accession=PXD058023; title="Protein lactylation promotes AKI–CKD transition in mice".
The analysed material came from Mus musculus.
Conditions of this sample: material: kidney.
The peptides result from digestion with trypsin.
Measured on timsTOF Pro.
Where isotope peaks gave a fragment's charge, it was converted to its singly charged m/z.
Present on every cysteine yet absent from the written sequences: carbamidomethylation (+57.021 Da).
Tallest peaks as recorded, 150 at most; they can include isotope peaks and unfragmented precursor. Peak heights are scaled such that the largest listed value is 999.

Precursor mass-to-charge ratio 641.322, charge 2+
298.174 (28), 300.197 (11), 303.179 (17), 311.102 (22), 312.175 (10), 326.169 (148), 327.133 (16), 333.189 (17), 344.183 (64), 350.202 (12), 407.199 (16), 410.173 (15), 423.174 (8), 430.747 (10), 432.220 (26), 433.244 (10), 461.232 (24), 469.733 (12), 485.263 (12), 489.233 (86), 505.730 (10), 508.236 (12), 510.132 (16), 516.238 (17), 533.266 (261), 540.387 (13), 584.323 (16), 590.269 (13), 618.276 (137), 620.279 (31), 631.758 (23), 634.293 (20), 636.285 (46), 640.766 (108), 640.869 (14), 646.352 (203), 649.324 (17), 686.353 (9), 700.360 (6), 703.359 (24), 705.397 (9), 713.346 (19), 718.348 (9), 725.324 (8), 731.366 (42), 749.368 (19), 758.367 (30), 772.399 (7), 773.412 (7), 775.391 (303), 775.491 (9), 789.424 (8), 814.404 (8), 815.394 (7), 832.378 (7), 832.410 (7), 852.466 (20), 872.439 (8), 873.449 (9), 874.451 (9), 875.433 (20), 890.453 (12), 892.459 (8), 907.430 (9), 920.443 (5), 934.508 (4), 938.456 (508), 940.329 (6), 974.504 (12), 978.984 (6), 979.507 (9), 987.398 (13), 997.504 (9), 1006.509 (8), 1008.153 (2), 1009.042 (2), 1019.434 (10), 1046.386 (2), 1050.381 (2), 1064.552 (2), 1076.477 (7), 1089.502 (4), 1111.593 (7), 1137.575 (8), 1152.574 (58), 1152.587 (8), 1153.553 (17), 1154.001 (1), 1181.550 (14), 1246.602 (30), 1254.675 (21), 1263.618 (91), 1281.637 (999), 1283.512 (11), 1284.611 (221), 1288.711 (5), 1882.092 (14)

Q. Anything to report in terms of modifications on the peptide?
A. Yes, as follows: hydroxyisobutyrylation on K2.

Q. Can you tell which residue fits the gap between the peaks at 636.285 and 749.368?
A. A difference of 113.083 is observed; it matches leucine or isoleucine (L/I), residue mass 113.084.

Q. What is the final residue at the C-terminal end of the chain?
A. Arginine, symbol R.

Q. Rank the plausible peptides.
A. EK[+86.0368]YEITEQR, 90%

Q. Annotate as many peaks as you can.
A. {"303.179": "y2", "326.169": "b2-H2O", "344.183": "b2", "432.220": "y3", "469.733": "y7++", "489.233": "b3-H2O", "516.238": "y4-NH3", "533.266": "y4", "618.276": "b4-H2O", "636.285": "b4", "646.352": "y5", "731.366": "b5-H2O", "749.368": "b5", "758.367": "y6-NH3", "775.391": "y6", "832.410": "b6-H2O", "920.443": "y7-H2O", "938.456": "y7", "1089.502": "b8-H2O", "1152.574": "y8", "1281.637": "precursor"}